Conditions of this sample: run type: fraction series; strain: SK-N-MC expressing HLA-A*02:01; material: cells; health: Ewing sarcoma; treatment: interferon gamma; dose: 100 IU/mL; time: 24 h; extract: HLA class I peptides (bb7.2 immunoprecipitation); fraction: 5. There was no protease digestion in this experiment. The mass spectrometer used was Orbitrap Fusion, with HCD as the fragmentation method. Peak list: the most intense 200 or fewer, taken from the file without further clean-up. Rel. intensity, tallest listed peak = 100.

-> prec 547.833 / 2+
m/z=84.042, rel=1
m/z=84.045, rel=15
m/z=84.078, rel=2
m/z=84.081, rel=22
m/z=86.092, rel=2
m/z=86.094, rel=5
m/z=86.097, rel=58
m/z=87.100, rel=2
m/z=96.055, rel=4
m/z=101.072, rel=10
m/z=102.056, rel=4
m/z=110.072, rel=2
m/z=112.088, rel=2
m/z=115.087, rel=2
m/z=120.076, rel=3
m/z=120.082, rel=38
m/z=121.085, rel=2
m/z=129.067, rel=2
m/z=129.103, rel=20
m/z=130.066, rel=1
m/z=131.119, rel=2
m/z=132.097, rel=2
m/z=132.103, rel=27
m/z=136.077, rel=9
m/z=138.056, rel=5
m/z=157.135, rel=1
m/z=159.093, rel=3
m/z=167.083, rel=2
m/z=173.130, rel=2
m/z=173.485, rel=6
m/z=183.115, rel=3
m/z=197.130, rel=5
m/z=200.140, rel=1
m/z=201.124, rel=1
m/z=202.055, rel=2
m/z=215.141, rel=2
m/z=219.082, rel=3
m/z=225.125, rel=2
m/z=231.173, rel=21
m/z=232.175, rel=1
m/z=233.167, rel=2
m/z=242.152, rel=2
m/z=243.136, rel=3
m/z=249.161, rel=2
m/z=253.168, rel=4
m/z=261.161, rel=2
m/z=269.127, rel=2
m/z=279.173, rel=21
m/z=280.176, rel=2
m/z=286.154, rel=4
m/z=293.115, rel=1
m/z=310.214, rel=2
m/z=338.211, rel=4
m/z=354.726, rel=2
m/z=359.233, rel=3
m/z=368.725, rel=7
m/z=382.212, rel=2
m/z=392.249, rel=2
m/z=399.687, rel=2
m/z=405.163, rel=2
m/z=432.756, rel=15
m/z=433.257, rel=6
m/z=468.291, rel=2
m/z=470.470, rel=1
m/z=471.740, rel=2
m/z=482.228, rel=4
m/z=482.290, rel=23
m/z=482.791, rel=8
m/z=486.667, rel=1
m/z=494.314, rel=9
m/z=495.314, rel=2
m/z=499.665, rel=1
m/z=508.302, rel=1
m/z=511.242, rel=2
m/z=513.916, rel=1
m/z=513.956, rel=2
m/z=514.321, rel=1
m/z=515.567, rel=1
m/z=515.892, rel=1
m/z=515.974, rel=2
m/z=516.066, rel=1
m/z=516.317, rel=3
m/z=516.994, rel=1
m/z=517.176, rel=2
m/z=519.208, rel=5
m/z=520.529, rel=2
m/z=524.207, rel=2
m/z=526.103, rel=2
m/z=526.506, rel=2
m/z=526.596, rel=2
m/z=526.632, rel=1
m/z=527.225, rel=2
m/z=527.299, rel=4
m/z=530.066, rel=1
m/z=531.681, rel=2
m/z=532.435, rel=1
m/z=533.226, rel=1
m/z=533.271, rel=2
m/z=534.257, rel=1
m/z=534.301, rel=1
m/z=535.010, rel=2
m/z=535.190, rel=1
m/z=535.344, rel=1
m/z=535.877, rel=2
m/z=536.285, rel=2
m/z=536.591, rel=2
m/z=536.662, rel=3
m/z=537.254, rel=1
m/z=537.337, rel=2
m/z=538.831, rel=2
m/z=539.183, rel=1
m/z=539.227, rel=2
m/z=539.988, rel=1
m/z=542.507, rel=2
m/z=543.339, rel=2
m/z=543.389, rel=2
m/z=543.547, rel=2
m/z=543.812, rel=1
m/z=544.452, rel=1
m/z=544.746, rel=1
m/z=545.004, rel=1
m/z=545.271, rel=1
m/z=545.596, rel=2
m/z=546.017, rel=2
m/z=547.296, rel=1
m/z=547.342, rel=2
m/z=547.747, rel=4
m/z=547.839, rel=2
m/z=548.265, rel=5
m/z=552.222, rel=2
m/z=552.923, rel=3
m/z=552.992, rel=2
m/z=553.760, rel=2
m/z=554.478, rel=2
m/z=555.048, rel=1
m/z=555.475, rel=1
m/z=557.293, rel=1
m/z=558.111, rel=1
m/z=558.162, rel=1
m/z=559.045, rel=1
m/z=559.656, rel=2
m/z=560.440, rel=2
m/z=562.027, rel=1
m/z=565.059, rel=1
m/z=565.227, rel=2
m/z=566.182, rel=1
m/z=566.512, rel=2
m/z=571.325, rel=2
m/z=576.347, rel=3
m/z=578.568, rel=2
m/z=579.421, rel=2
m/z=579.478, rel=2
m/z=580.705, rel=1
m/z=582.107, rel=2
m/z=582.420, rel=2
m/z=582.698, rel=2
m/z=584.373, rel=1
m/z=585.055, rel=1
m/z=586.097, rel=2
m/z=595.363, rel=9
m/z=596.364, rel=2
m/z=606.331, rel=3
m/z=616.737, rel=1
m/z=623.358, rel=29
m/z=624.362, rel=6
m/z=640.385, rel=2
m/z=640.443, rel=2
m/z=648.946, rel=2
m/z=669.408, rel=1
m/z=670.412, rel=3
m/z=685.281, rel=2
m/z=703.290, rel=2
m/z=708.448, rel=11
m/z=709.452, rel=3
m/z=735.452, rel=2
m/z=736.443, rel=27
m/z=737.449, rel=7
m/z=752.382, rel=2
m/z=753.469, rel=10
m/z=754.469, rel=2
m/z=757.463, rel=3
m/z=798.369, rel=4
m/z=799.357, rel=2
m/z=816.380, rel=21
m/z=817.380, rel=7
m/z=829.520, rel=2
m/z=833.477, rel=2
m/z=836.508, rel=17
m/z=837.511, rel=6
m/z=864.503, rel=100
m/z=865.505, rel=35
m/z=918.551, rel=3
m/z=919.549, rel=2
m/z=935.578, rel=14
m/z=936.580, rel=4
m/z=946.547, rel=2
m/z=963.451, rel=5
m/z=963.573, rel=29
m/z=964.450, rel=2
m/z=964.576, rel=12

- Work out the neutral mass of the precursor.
  1093.651 Da, the result of (m/z minus 1.00728) times 2.

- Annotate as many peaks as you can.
  y1 +L = 132.103, y2 +V = 231.173, y3 +Q = 359.233, y6 +REL = 757.463, b2 +[Gln->pyro-Glu]-QI = 225.125, b3 +I = 338.211, b4 +R = 494.314, b5 +E = 623.358, b6 +L = 736.443, b6++ = 368.725, b7 +Q = 864.503, b7++ = 432.756, b8 +V = 963.573, b8++ = 482.290, b5-NH3 = 606.331, b8-NH3 = 946.547, a1 = 84.045, a2 = 197.130, a3 = 310.214, a5 = 595.363, a6 = 708.448, a7 = 836.508, a8 = 935.578, p-H2O++ = 538.831, p++ = 547.839, internal-EL-CO = 215.141, internal-LQ = 242.152, internal-EL = 243.136, internal-RE = 286.154, internal-RELQ = 527.299, imm. L/I = 86.097, imm. Q = 101.072, imm. E = 102.056, imm. R-NH3 = 112.088, imm. L/I iso1 = 87.100, y2 iso1 = 232.175, b7++ iso1 = 433.257, b8++ iso1 = 482.791, b4 iso1 = 495.314, a5 iso1 = 596.364, b5 iso1 = 624.362, a6 iso1 = 709.452, b6 iso1 = 737.449, a7 iso1 = 837.511, b7 iso1 = 865.505, a8 iso1 = 936.580, b8 iso1 = 964.576

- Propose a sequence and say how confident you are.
  [Gln->pyro-Glu]-QIIRELQVL
How sure: near certain
Another precursor seems to contribute: AM[Oxidation]WNPSIFL, charge 2, m/z 547.77; its peaks: b2 = 219.082, y2 = 279.173, b3 = 405.163, b4 = 519.208, y5 = 576.347, b6 = 703.290, b7 = 816.380, b8 = 963.451